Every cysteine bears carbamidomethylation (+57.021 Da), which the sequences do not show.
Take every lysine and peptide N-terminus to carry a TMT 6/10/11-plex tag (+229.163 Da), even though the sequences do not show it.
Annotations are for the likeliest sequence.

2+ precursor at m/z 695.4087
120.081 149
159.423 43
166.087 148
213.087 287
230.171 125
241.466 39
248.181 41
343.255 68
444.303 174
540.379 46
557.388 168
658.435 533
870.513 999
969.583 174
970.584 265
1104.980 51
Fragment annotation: 120.081 = imm. F, 166.087 = y1, 213.087 = internal-PD, 230.171 = whole tag, 343.255 = b1, 444.303 = b2, 557.388 = b3, 658.435 = b4, 870.513 = b6, 969.583 = b7
Best match: LTLTPDVIAAF (99%)
Mods: only the fixed ones
Molecular formula: C63[13C]4H109N12[15N]O18
Error: -6.4 ppm
Backbone bonds with an ion: 7 of 10
Protein: ATP synthase peripheral stalk subunit OSCP, mitochondrial (atp5po, Q6DRD1)
Species: Danio rerio
Cleavage: one end was not made by the enzyme
Residues whose order the peaks leave open: P5-D6, I8-A10

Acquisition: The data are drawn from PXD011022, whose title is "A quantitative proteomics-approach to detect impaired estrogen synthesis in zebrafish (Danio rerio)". The origin of the sample is Danio rerio. Experimental condition: material: liver; time: 21 days exposure. Protease used: trypsin. Instrument | Q Exactive.